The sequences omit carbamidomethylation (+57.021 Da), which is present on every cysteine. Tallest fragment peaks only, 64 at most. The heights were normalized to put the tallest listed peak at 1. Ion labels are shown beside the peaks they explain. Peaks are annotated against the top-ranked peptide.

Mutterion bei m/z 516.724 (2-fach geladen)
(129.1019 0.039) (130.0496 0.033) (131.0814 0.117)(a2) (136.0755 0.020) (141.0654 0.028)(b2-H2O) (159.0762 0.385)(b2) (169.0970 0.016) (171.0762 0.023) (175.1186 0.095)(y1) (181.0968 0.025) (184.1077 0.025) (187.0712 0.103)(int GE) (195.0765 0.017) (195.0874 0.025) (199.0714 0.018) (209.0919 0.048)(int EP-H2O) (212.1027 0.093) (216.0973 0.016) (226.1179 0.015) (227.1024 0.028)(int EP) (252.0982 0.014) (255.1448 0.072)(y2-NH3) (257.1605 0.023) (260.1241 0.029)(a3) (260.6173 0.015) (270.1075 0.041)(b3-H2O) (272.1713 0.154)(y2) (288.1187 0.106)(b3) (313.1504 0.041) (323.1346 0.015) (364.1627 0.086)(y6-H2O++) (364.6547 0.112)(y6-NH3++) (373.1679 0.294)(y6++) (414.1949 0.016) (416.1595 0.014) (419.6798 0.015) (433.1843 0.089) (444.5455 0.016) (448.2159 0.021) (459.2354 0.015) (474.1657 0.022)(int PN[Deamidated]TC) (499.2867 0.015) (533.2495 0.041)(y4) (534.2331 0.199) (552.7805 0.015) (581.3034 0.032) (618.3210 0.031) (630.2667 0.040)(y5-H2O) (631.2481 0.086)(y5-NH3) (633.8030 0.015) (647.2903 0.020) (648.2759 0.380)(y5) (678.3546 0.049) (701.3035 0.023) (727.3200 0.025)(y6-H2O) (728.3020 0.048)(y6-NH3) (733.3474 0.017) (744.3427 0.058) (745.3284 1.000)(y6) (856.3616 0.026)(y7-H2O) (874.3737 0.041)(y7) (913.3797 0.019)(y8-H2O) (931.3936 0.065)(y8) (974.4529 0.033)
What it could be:
- TGEPN[Deamidated]TCPR | 99%
Chemical formula: C40H65N13O17S
Cleavages seen: 7 of 8
Precursor neutral mass: 1031.433 Da
Residues the ladder does not order: T6-C7

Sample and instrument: The sample originates from Homo sapiens. Sample details: clinical group: histologically normal; time: adult; material: heart; extract: basic reversed-phase peptide fractionation; method: basic reversed-phase fractionation, LTQ Orbitrap Elite; fraction: 19. Fragmentation technique: HCD.